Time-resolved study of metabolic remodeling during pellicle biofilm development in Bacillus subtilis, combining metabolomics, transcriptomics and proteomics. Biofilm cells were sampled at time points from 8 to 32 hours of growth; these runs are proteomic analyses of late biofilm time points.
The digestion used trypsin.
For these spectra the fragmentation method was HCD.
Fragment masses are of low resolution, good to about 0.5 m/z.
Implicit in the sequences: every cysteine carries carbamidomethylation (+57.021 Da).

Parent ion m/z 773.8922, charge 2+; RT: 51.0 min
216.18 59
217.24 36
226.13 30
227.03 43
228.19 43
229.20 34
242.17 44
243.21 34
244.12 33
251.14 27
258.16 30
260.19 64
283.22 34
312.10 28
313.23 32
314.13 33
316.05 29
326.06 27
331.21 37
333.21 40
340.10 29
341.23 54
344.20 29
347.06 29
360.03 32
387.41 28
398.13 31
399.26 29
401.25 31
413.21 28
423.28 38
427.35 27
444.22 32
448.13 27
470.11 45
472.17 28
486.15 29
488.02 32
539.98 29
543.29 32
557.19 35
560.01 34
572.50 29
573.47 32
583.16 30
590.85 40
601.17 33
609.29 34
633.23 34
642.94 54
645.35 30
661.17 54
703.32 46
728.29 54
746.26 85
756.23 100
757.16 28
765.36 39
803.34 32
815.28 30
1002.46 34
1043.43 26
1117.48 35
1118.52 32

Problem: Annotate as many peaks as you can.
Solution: y2 = 260.19, y4 = 444.22, y5 = 573.47, y7 = 815.28, b2 = 216.18, y2-H2O = 242.17, y4-NH3 = 427.35, y3-H2O or b3-H2O = 313.23, y3 or b3 = 331.21

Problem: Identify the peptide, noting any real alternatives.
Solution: NTDSQWIEELALK
Match confidence: high